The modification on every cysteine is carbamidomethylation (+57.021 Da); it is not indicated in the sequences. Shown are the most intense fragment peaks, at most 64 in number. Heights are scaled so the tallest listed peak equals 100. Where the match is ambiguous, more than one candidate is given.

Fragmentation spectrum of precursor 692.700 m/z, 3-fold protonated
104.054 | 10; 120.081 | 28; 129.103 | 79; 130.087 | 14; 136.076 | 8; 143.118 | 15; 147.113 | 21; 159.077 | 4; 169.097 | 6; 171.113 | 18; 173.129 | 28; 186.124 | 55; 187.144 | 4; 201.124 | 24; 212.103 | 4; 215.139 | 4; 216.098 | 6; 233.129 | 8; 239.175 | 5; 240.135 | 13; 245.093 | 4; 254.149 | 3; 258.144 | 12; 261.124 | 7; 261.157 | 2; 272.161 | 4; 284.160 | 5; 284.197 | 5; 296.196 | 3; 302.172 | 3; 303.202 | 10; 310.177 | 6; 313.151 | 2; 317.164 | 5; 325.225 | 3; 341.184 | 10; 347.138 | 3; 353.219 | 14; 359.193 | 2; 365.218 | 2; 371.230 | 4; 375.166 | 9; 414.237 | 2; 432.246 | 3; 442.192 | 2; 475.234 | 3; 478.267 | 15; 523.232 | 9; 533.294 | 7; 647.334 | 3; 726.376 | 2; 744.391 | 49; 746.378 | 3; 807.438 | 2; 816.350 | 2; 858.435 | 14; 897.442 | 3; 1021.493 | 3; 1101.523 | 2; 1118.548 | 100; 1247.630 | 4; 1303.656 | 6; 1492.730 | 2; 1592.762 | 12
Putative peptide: LGISLTGMGKPYNPNTEGVK
Posterior probability: 99%
Modified residues: none | Chemical formula: C91H150N24O29S | Calculated mass: 2075.0721 Da
Identified fragments: imm. M at 104.054, y1-H2O at 129.103, y1-NH3 at 130.087, imm. Y at 136.076, a2 at 143.118, y1 at 147.113, TG internal at 159.077, b2 at 171.113, IS-CO internal at 173.129, GK internal at 186.124, LT-CO internal at 187.144, IS internal at 201.124, NP internal at 212.103, LT internal at 215.139, NT internal at 216.098, PY-CO internal at 233.129, LTG-H2O internal at 254.149, y5-H2O²⁺ at 258.144, PY internal at 261.124, LTG internal at 272.161, SLT-H2O internal at 284.160, b3 at 284.197, SLT internal at 302.172, y3 at 303.202, PNT internal at 313.151, MGK internal at 317.164, TGMG internal at 347.138, b4-H2O at 353.219, SLTG internal at 359.193, b4 at 371.230, PYN internal at 375.166, y4-H2O at 414.237, y4 at 432.246, PNTE internal at 442.192, y5 at 533.294, y6 at 647.334, y7-H2O at 726.376, y7 at 744.391, y8 at 858.435, y9 at 1021.493, y10-NH3 at 1101.523, y10 at 1118.548, y12 at 1303.656, y15 at 1592.762

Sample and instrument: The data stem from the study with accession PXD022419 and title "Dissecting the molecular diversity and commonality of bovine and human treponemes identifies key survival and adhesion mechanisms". Sample details: material: cell pellet. Enzymatic digestion was performed using trypsin. Mass spectrometer used: Q Exactive.